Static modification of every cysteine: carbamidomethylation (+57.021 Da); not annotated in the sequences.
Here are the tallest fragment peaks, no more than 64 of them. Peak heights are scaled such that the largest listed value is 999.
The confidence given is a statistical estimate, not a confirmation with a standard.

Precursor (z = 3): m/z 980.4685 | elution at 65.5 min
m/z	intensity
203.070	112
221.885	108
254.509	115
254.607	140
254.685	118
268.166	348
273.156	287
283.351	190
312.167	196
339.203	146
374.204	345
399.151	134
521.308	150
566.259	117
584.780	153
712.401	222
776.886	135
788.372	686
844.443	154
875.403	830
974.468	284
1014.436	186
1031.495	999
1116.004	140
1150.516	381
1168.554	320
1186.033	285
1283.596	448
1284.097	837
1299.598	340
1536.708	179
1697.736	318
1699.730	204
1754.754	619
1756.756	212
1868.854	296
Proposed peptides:
  TSGKPVAASLCIGPEGDMHGVSPGECAVR	highly likely
PTMs: only the fixed ones
Chemical formula: C121H199N37O42S3
Monoisotopic mass: 2938.3735 Da
Mass error: +3.4 ppm
Matched intensity: 70%
Bonds covered: 11 of 28
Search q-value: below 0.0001
Order not shown by the fragments: T1-K4, P5-A8, S9-L10, C11-I12, P14-D17, P23-R29
Peak assignments:
788.372: y7
875.403: y8
974.468: y9
1031.495: y10
1168.554: y11
584.780: y11 2+
1299.598: y12
1697.736: y16
1754.754: y17
1014.436: y19 2+
1283.596: y25 2+
374.204: b4
712.401: b8
268.166: internal-PVA
273.156: internal-SGK
339.203: internal-PVAA
399.151: internal-PEGD
1284.097: y25 2+ M+1

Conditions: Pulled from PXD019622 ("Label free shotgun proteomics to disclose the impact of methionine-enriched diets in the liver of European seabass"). The sample was obtained from Dicentrarchus labrax. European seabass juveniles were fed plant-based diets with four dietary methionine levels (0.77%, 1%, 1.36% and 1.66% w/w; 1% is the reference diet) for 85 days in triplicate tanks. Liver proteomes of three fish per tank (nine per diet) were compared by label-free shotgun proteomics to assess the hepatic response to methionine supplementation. Recorded for this sample: material: liver; time: 85 days of feeding. Digest: trypsin. For these measurements the instrument was Q Exactive.